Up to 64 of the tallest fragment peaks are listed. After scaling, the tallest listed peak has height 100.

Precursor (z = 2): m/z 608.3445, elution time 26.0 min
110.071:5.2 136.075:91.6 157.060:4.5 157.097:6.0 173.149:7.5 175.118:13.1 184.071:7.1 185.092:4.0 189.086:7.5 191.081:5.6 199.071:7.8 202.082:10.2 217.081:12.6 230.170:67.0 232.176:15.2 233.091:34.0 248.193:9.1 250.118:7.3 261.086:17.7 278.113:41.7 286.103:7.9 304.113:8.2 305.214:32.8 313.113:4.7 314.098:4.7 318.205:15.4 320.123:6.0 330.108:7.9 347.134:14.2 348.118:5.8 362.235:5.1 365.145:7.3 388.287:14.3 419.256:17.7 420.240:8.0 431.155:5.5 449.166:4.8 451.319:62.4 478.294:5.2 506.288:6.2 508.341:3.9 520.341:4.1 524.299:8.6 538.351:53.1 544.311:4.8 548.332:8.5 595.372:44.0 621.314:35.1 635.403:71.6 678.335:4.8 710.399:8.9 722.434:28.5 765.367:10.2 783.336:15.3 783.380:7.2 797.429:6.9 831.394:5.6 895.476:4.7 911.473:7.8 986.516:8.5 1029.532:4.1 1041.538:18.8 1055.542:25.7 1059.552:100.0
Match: (tmtpro)-GGN(deam)GSSK(tmtpro) - 80%
Precursor neutral mass: 1214.674 Da
Fragment annotation: y(1) = 451.319 | y(2) = 538.351 | intact tag = 305.214 | b(2) = 419.256 | b(6) = 765.367 | y(5) = 797.429 | a(3) = 506.288 | b(1) = 362.235 | b(5) = 678.335 | y(2)-H2O = 520.341

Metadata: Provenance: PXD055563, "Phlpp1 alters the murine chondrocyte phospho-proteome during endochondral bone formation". In terms of species, the sample is from Mus musculus. Experimental condition: material: chondrocytes; extract: total protein (unenriched); fraction: 12. enzyme=trypsin. These spectra were measured on Orbitrap Fusion Lumos.